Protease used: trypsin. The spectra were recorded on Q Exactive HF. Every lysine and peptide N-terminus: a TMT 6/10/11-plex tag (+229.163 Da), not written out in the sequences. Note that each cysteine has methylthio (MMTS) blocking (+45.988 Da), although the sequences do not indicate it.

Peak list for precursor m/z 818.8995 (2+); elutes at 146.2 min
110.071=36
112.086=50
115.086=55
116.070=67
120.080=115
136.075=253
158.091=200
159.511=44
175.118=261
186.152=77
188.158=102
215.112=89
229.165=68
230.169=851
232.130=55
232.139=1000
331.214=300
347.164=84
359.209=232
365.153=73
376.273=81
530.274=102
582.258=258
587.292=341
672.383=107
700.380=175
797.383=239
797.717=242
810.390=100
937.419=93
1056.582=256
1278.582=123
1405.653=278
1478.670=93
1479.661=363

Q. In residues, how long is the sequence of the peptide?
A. The peptide is 14 residues long.

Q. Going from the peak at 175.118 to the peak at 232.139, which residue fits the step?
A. The step is 57.021; glycine (G) has residue mass 57.021 and matches it.

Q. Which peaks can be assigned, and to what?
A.
175.118	y1 +R
232.139	y2 +G
347.164	y3 +D
937.419	y8
1278.582	y13
359.209	b1 +E
530.274	b4 +GGG
587.292	b5 +G
700.380	b6 +I
1405.653	b12
158.091	y1-NH3
215.112	y2-NH3
331.214	a1
672.383	a6
810.390	precursor-NH3++
112.086	imm R-NH3
230.169	tag ion

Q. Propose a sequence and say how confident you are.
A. EGGGGITCVLQDGR, probability 99%

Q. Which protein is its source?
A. Oxygen-dependent coproporphyrinogen-III oxidase, mitochondrial (Cpox, P36552, Mus musculus), residues 174 to 187; it is shared, with other genes numbering 1.

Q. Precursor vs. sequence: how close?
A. Using the theoretical m/z of 818.9029, one obtains an error of -4.1 ppm.